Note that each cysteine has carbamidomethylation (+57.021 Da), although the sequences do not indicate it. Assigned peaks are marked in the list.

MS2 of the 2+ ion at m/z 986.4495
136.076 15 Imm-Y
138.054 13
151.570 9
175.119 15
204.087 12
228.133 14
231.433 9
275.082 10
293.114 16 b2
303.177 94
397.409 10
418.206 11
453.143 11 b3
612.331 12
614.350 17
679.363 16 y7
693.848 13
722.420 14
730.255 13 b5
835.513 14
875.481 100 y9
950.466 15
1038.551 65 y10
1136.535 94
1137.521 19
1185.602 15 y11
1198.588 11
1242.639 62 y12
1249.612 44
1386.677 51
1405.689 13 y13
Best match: YECNYGFYPVTGSTVSK [probable]
Modifications: only the fixed ones
Molecular formula: C89H126N20O29S
Calculated mass: 1970.8720 Da
Neutral mass: 1970.884 Da
Residues whose order the peaks leave open: Y1-E2, P9-V10, T11-K17

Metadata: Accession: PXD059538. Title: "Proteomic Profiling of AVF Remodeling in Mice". Organism of origin: Mus musculus. Sample details: material: inferior vena cava tissue; time: postoperative day 7. Enzyme: trypsin. Source instrument: Q Exactive HF.